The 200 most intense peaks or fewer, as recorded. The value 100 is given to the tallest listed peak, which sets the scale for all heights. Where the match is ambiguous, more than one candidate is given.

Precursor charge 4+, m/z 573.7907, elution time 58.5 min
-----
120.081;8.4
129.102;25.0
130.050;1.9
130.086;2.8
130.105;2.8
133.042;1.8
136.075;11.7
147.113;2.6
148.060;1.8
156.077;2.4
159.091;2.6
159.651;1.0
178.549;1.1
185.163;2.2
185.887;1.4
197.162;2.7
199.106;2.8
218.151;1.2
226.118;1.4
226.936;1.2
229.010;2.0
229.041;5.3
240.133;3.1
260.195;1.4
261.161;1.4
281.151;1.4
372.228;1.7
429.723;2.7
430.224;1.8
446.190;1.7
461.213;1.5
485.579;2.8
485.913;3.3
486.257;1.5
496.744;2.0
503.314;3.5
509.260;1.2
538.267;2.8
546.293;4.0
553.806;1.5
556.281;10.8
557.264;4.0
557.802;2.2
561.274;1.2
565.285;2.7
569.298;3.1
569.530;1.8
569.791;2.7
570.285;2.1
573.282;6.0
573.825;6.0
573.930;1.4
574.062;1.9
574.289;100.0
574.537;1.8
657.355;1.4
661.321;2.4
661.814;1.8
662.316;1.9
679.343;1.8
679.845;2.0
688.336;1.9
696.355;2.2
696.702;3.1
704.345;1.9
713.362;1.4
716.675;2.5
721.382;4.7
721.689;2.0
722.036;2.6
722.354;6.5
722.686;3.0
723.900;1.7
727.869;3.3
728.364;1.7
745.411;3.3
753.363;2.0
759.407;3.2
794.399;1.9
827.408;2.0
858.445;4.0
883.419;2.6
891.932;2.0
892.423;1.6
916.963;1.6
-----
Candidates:
1. KTYRGMTPGEAEIHFLENAK (0.99)
Molecular formula: C101H158N28O31S
Calculated mass: 2291.1369 Da
Matched intensity: 27%
Cleavages seen: 10 of 19
Protein: Band 4.1-like protein 1 (EPB41L1, Q9H4G0)
Location: 259-278
Taxon: Homo sapiens
Neutral mass: 2291.134 Da
Peak labels: 147.113 y1, 218.151 y2, 721.382 y6, 858.445 y7, 429.723 y7 2+, 679.343 y12 2+, 727.869 y13 2+, 485.579 y13 3+, 688.336 y18 3+, 496.744 b9 2+, 561.274 b10 2+, 661.321 b12 2+, 129.102 y1-H2O, 130.086 y1-NH3, 569.298 precursor-H2O 4+, 569.530 precursor-NH3 4+, 120.081 immonium F, 136.075 immonium Y, 130.105 y1-H2O M+1, 430.224 y7 2+ M+1, 485.913 y13 3+ M+1, 679.845 y12 2+ M+1, 728.364 y13 2+ M+1

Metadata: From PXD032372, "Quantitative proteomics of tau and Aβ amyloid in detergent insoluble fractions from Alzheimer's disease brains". Species: Homo sapiens. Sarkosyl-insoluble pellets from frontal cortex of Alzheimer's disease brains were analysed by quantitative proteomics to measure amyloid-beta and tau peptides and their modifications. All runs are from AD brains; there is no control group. Recorded for this sample: material: frontal cortex; clinical group: Alzheimer's disease. Cleavage enzyme: Lys-N. Instrument = Orbitrap Eclipse; fragmentation = HCD.